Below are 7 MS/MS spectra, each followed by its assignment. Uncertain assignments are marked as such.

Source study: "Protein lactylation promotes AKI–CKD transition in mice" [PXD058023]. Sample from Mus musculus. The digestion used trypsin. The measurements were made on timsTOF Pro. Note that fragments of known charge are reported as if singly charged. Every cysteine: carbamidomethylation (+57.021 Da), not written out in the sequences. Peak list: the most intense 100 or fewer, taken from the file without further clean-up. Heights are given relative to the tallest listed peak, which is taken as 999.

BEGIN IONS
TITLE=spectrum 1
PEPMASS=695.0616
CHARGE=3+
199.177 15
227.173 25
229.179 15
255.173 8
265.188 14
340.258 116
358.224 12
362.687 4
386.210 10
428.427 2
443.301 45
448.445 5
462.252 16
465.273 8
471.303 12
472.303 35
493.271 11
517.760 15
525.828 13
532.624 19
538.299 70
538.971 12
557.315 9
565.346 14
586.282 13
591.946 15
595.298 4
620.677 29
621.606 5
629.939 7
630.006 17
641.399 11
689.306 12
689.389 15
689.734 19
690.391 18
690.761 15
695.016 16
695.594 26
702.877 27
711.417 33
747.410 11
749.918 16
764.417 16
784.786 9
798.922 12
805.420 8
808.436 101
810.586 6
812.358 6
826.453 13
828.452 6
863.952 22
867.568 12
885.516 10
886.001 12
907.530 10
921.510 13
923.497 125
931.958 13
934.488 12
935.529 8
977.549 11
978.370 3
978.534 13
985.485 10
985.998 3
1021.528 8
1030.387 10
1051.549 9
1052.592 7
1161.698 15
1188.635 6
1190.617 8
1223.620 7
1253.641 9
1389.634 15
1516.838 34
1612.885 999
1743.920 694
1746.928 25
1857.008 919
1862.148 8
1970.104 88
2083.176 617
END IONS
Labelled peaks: 1612.885 [y(12)] | 1857.008 [y(14)] | 1743.920 [y(13)] | 2083.176 [p] | 923.497 [y(7)] | 340.258 [b(3)] | 808.436 [y(6)-H2O] | 1970.104 [y(15)] | 443.301 [a(4)] | 711.417 [y(5)] | 227.173 [b(2)] | 863.952 [y(13)-NH3²⁺] | 690.391 [PLK(hib)HQ internal] | 462.252 [y(7)²⁺] | 689.389 [p-NH3³⁺] | 199.177 [a(2)] | 826.453 [y(6)] | 471.303 [b(4)] | 1051.549 [y(8)]
Candidate peptides:
  LLLMPLK(hib)HQPDFIYLR (prob. 0.40)
Neutral mass: 2082.163 Da

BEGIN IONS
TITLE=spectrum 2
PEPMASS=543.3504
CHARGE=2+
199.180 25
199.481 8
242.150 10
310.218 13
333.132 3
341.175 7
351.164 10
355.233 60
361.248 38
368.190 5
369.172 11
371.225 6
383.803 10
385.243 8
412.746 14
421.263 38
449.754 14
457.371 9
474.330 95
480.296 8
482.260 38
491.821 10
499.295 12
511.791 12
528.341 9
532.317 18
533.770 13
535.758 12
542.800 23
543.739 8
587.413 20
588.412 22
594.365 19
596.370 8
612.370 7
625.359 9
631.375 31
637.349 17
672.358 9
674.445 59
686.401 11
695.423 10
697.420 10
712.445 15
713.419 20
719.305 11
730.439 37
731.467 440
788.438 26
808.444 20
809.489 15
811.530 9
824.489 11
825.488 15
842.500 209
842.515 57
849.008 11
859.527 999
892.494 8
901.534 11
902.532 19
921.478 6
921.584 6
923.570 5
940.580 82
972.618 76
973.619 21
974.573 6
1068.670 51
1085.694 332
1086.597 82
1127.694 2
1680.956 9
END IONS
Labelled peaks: 859.527 [y(7)] | 731.467 [y(6)] | 1085.694 [p] | 842.500 [y(7)-NH3] | 474.330 [y(3)] | 972.618 [y(8)] | 355.233 [b(3)] | 674.445 [y(5)] | 421.263 [y(7)-H2O²⁺] | 361.248 [y(2)] | 482.260 [b(5)-NH3] | 199.180 [a(2)] | 973.619 [y(8) 13C] | 587.413 [y(4)] | 594.365 [b(6)-H2O] | 499.295 [b(5)] | 242.150 [IQ internal] | 528.341 [SILK(hib) internal] | 612.370 [b(6)] | 921.584 [b(8)-H2O]
Candidate peptides:
  LIQGSILK(hib)K (prob. 0.80)
  LIQGSILKK(hib) (prob. 0.10)
Too few site-determining ions to place the modification firmly.
Neutral mass: 1084.686 Da

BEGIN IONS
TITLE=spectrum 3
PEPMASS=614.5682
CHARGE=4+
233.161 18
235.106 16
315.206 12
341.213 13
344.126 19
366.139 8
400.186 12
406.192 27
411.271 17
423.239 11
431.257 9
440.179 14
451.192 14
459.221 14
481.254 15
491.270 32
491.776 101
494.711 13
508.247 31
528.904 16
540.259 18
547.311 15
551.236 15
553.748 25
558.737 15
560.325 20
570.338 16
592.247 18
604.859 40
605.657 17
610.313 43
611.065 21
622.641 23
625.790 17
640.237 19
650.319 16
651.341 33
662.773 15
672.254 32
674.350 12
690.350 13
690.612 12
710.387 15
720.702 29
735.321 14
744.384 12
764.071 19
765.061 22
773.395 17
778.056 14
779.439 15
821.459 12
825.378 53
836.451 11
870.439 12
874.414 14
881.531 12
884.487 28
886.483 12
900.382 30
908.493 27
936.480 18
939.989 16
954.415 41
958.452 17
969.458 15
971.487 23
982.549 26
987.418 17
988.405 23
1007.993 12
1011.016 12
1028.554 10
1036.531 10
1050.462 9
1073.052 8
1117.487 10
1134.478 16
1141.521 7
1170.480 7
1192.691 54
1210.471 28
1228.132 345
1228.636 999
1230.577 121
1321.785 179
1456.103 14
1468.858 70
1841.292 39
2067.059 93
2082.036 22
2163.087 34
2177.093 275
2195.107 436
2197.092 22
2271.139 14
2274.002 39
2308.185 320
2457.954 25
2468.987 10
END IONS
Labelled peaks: 2195.107 [y(19)] | 1228.132 [p²⁺] | 2308.185 [y(20)] | 2177.093 [y(19)-H2O] | 1321.785 [y(11)] | 2067.059 [y(18)] | 1468.858 [y(12)] | 610.313 [p-NH3⁴⁺] | 604.859 [y(10)²⁺] | 651.341 [y(17)³⁺] | 900.382 [b(8)] | 560.325 [y(9)-H2O²⁺] | 233.161 [a(2)] | 987.418 [b(9)] | 605.657 [y(16)³⁺] | 528.904 [b(14)³⁺] | 1134.478 [b(10)] | 558.737 [b(10)-H2O²⁺]
Candidate peptides:
  FLQDHGSDSFLAEHKLLGNIK(hib) (prob. 0.65)
  FLQDHGSDSFLAEHK(hib)LLGNIK (prob. 0.20)
Too few site-determining ions to place the modification firmly.
Neutral mass: 2454.244 Da

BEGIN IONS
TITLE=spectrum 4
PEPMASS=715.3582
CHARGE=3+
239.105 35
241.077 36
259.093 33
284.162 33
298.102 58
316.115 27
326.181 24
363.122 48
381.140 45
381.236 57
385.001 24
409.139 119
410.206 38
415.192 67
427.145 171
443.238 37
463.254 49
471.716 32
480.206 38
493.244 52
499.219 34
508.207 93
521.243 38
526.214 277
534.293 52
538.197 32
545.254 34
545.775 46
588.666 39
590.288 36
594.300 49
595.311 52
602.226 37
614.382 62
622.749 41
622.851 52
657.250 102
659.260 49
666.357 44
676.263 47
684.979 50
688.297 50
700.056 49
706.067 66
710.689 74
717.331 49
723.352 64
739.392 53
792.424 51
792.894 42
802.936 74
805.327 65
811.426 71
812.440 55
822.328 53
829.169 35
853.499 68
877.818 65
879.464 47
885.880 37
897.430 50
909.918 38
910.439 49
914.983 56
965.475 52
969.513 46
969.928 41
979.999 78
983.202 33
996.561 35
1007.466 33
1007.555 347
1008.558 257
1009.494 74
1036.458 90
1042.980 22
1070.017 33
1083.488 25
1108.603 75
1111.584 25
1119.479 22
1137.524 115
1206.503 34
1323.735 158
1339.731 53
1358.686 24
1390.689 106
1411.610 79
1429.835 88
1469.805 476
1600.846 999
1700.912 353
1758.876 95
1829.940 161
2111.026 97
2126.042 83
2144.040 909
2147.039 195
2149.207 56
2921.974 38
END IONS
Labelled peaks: 1600.846 [y(13)] | 1469.805 [y(12)] | 1007.555 [y(9)] | 526.214 [b(5)-H2O] | 1008.558 [y(9) 13C] | 427.145 [b(4)-H2O] | 1137.524 [b(9)] | 1108.603 [y(10)] | 811.426 [y(7)] | 298.102 [b(3)-H2O] | 914.983 [y(15)²⁺] | 493.244 [y(4)-NH3] | 594.300 [MFK(hib)T internal] | 463.254 [FK(hib)T internal] | 284.162 [PVS internal] | 316.115 [b(3)]
Candidate peptides:
  EGEEVMFK(hib)TPVSITEHPK (prob. 0.40)
Neutral mass: 2143.053 Da

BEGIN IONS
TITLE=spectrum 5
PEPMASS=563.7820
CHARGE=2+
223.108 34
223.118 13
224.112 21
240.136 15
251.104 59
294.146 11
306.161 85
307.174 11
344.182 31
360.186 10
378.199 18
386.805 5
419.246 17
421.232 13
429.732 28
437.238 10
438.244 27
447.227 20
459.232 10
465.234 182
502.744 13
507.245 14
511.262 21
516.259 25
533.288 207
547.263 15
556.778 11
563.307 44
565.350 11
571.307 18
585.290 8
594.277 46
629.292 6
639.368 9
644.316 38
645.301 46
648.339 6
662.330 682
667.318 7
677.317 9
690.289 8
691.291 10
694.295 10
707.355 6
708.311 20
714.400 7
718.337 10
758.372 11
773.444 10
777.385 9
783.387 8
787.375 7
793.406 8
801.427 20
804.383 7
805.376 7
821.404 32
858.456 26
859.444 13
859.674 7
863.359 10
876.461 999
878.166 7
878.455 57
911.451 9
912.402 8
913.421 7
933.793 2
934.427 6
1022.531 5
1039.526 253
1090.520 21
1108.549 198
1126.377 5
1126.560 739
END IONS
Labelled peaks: 876.461 [y(6)] | 1126.560 [p] | 662.330 [y(5)] | 1039.526 [y(7)] | 533.288 [y(4)] | 465.234 [b(3)] | 306.161 [y(2)] | 251.104 [b(2)] | 645.301 [y(5)-NH3] | 594.277 [b(4)] | 644.316 [y(5)-H2O] | 223.108 [a(2)] | 821.404 [b(6)] | 344.182 [K(hib)E internal] | 429.732 [y(6)-H2O²⁺] | 858.456 [y(6)-H2O] | 516.259 [y(4)-NH3] | 511.262 [y(7)-H2O²⁺] | 447.227 [b(3)-H2O] | 571.307 [K(hib)ENI internal] | 419.246 [y(3)] | 507.245 [YK(hib)E internal] | 859.444 [y(6)-NH3] | 691.291 [b(5)-NH3] | 437.238 [a(3)] | 793.406 [a(6)] | 804.383 [b(6)-NH3] | 934.427 [b(7)-H2O]
Candidate peptides:
  SYK(hib)ENIMR (prob. 0.90)
Formula: C48H79N13O16S; Share of listed intensity explained: 83%; Neutral mass: 1125.549 Da; Stretches of unproven order: M7-R8

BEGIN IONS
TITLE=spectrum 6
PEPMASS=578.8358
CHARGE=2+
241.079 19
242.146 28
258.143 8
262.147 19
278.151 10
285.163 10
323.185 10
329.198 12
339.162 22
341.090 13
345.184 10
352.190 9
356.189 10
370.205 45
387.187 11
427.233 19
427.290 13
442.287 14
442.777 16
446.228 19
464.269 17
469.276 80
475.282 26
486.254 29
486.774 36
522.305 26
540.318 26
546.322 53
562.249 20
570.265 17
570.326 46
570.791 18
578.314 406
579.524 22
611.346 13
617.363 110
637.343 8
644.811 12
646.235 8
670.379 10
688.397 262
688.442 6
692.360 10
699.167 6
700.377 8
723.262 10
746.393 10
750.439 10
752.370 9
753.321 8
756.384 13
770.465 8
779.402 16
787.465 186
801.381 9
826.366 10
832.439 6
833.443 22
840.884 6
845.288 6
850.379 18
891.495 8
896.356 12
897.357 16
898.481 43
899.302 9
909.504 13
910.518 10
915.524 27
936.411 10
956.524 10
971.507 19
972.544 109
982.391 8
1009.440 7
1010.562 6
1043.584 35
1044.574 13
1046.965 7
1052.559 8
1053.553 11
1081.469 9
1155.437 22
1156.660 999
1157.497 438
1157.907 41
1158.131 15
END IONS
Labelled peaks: 1156.660 [p] | 688.397 [y(6)] | 787.465 [y(7)] | 617.363 [y(5)] | 972.544 [y(9)] | 469.276 [b(5)] | 546.322 [y(4)] | 570.326 [p-NH3²⁺] | 370.205 [b(4)] | 898.481 [y(8)-NH3] | 486.774 [y(9)²⁺] | 1043.584 [y(10)] | 242.146 [b(3)] | 915.524 [y(8)] | 475.282 [y(3)] | 522.305 [y(10)²⁺] | 540.318 [b(6)] | 779.402 [b(9)-NH3] | 611.346 [b(7)] | 356.189 [AGQV internal] | 352.190 [b(4)-H2O] | 1010.562 [b(10)]
Candidate peptides:
  IAGQVAAANK(hib)K (prob. 0.85)
Formula: C50H89N15O16; Share of listed intensity explained: 57%; Neutral mass: 1155.657 Da; Stretches of unproven order: N9-K10

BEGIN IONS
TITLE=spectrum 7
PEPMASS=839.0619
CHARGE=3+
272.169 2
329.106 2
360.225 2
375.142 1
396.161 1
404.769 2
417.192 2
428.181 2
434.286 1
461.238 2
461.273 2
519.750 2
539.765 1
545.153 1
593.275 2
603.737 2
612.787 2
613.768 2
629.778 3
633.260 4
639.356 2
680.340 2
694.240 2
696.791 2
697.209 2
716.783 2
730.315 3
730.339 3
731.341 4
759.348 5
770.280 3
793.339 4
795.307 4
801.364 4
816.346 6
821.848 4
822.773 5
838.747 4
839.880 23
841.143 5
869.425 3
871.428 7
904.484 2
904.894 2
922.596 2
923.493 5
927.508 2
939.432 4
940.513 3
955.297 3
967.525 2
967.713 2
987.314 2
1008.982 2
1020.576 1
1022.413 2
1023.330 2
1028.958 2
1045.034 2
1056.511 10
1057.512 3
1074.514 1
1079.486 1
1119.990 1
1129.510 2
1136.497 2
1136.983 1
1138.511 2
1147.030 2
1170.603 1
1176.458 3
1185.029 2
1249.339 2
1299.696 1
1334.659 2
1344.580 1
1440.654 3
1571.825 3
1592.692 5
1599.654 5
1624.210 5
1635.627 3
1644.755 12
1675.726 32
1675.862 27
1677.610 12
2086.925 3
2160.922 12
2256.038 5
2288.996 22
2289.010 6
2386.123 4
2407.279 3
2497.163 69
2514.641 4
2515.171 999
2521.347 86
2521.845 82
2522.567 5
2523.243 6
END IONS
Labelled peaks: 2515.171 [p] | 2288.996 [y(20)] | 1644.755 [b(14)] | 2160.922 [y(19)] | 1056.511 [y(10)] | 871.428 [y(8)] | 1592.692 [y(15)] | 923.493 [b(7)] | 801.364 [y(21)³⁺] | 629.778 [y(12)²⁺] | 730.339 [b(12)²⁺] | 1057.512 [y(10) 13C] | 519.750 [y(10)-H2O²⁺] | 1136.497 [y(20)-NH3²⁺] | 639.356 [b(5)] | 461.273 [y(4)] | 1185.029 [b(21)²⁺] | 360.225 [y(3)] | 1170.603 [b(9)]
Candidate peptides:
  LIQFHFHW(kyn)GSSDGQGSEHTVNK (prob. 0.35)
Neutral mass: 2514.164 Da